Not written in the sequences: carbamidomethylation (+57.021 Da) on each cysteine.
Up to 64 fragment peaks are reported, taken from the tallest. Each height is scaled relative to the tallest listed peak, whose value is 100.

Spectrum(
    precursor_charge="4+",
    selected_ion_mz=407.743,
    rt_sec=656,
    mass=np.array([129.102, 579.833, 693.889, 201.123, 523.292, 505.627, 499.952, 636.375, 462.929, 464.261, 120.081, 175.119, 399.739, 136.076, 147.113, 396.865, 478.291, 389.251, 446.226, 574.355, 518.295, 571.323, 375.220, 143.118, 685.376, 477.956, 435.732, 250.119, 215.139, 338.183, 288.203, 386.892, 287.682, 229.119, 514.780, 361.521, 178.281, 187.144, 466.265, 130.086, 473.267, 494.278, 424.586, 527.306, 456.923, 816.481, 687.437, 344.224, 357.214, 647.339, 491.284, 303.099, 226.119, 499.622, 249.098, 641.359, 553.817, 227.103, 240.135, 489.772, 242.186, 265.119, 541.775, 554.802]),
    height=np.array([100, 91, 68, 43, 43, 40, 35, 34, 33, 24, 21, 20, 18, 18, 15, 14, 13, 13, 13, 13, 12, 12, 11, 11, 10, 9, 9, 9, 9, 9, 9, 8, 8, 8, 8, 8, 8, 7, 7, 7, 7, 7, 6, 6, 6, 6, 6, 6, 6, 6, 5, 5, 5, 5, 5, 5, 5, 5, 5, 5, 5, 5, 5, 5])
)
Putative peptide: [Acetyl]-KPPTGPLPPSKEPLK (very low) / K[Acetyl]PPTGPLPPSKEPLK (very low)
Same sequence; the site is what is uncertain.
Precursor neutral mass: 1626.943 Da
Peak labels (first sequence): 129.10 (y1-H2O), 130.09 (y1-NH3), 143.12 (a1), 147.11 (y1), 242.19 (y2-H2O), 399.74 (y7 2+), 456.92 (b13 3+), 466.27 (b4), 523.29 (b5)

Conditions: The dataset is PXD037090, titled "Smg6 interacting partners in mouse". Sampled organism(s): Mus musculus. The sample: material: chromatoid body from testis; genotype: Smg6 germ-cell conditional knockout (Ngn3-Cre); extract: DDX4 immunoprecipitation (chromatoid body isolation). Digested with trypsin. For these measurements the instrument was LTQ Orbitrap Elite and fragmentation was done by HCD.